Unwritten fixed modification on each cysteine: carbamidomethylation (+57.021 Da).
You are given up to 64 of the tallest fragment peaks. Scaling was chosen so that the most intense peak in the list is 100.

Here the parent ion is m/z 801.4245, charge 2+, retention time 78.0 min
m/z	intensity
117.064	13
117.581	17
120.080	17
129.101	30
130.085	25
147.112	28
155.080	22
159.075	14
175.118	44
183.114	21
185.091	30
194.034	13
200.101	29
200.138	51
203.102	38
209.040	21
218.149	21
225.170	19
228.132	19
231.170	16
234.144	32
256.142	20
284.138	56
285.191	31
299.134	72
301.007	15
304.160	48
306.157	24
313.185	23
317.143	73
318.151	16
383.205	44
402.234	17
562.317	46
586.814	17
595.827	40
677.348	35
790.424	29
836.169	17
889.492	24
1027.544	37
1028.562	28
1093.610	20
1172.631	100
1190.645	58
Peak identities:
ion	m/z
y1+	147.112
y2+	218.149
y6+	562.317
y7+	677.348
y8+	790.424
y9+	889.492
y11+	1172.631
y11++	586.814
b2+	203.102
b3+	317.143
y1-H2O+	129.101
y1-NH3+	130.085
y2-H2O+	200.138
b2-H2O+	185.091
b3-H2O+	299.134
internal PWV	383.205
Match: TTNLPWVIDGSSIAK
ID confidence: 99%
Mods: none
Calculated monoisotopic mass: 1600.8461 Da
Explained intensity: 47%
Bond coverage: 9 of 14
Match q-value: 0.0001
Source protein: Glucokinase (glk, A0A0K2G7X1)
Position in protein: 97-111
Species: Nitrospira moscoviensis
Precursor neutral mass: 1600.834 Da
Order not fixed by the main ion series: P5-W6, G10-I13

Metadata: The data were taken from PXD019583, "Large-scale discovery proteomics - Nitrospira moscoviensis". The sample was prepared from Nitrospira moscoviensis. Experimental condition: run type: fraction series; strain: M-1; genome: NZ_CP011801.1; material: cells; medium: NOB mineral salts medium with nitrite; setting: membrane bioreactor, steady state; extract: soluble protein fraction, high pH reversed-phase fractionated; fraction: high pH fraction 7. Proteolysis was carried out with trypsin. Spectra from Q Exactive.